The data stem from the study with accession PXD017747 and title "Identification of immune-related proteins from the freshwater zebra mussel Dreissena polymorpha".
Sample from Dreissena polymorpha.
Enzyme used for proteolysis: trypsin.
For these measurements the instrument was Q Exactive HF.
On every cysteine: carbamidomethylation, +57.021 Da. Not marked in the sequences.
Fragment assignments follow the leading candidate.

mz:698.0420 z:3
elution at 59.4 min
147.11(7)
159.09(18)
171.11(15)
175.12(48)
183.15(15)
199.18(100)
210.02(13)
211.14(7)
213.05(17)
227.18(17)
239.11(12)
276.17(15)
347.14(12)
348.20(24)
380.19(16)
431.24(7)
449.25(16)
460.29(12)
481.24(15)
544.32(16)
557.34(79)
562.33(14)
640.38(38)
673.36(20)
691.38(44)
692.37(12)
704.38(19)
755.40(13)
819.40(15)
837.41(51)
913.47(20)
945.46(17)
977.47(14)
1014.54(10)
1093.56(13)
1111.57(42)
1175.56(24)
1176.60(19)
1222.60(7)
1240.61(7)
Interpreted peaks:
175.12,y1
460.29,y4
557.34,y5
704.38,y6
819.40,y7
977.47,y9
1175.56,y11
227.18,b2
640.38,y6-CH4SO
755.40,y7-CH4SO
913.47,y9-CH4SO
1111.57,y11-CH4SO
1240.61,y12-CH4SO
199.18,a2
348.20,int PLH
449.25,int PLHT
481.24,int HTLE
562.33,int PLHTL
691.38,int PLHTLE
Peptide call: LIPLHTLEPTGTDM(ox)PTALR (0.90)
Formula: C92H154N24O29S
Monoisotopic mass: 2091.1034 Da
Bonds covered: 8 of 18
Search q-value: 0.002
Protein: Uncharacterized protein (DPMN_034444, A0A9D4M7J5)
Observed mass: 2091.104 Da
Order not fixed by the main ion series: P3-E8, P9-T10, G11-T12, T16-L18